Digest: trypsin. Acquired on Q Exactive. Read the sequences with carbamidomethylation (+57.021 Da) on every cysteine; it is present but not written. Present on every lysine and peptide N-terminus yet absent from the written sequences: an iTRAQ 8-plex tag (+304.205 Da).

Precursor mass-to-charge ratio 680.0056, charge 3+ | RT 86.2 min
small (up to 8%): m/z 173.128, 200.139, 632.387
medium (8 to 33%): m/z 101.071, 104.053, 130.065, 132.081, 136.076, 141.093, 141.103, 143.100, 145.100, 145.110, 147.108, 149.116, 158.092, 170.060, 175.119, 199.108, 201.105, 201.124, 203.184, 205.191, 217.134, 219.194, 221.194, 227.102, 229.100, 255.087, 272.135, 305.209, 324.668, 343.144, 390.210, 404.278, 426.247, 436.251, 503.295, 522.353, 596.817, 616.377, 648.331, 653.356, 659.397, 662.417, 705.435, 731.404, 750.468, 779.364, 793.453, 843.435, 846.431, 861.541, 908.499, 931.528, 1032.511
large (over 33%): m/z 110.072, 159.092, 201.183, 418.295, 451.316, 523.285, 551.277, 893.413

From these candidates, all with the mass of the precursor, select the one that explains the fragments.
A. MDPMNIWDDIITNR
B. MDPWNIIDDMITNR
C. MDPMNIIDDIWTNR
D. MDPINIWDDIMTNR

Choice A, MDPMNIWDDIITNR. Match counts for b and y ions: 12 for A, 6 for B, 8 for C and 5 for D.

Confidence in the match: 0.99
Matched peaks: 551.277 b(2), 159.092 W immonium, 523.285 a(2), 893.413 b(5), 616.377 y(5), 175.119 y(1), 503.295 y(4), 436.251 b(1), 1032.511 y(8), 846.431 y(7), 731.404 y(6), 104.053 M immonium, 648.331 b(3), 390.210 y(3), 779.364 b(4), 343.144 internal PMN, 158.092 y(1)-17, 272.135 y(2)-17, 229.100 internal PM, 201.105 internal PM-28